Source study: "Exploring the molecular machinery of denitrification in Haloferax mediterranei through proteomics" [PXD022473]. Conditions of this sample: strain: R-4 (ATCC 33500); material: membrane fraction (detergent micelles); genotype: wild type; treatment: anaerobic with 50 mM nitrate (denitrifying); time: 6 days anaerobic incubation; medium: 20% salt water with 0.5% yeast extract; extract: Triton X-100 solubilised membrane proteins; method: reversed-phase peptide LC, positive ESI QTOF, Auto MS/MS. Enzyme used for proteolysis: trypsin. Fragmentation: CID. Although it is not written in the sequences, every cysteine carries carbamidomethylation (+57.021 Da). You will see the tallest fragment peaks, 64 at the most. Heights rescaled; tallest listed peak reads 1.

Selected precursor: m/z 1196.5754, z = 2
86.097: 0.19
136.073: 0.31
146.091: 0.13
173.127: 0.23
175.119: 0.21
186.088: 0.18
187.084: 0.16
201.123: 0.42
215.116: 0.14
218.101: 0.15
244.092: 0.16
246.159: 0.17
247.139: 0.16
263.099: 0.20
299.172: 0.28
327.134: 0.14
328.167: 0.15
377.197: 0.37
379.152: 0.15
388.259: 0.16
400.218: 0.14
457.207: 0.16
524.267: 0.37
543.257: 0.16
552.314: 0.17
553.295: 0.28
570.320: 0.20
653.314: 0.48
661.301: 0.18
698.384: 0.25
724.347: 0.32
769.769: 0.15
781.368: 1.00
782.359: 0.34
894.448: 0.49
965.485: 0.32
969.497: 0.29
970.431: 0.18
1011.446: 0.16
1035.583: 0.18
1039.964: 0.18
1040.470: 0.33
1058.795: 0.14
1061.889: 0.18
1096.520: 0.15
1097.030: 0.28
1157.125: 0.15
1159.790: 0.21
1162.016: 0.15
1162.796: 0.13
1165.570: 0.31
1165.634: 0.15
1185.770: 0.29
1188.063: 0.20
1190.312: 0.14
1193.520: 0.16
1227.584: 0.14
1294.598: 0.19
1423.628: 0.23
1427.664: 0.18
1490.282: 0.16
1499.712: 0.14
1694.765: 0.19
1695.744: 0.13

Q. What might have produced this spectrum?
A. SLLGQAQGDVEEAEALGAEFMAR
Est. probability: 99%

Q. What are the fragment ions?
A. y7 at 781.368, y8 at 894.448, y5 at 653.314, b2 at 201.123, y4 at 524.267, y3 at 377.197, y20++ M+1 at 1040.470, y6 at 724.347, y9 at 965.485, y11 at 1165.570, b10 at 969.497, b6-NH3 at 553.295, y21++ M+1 at 1097.030, LGQ internal at 299.172, b7 at 698.384, y13 at 1423.628, a2 at 173.127, y1 at 175.119, precursor-NH3++ at 1188.063, b6 at 570.320, y16 at 1694.765, y12 at 1294.598, immonium L/I at 86.097, b14 at 1427.664, GQ internal at 186.088, y20++ at 1039.964, b6-H2O at 552.314, y2 at 246.159, y19++ at 1011.446, y21++ at 1096.520, b12 at 1227.584

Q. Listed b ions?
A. b2, b6, b7, b10, b12 and b14.

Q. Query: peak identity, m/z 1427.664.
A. m/z 1427.664 corresponds to b14, i.e. the first 14 residues (SLLGQAQGDVEEAE), charge 1+.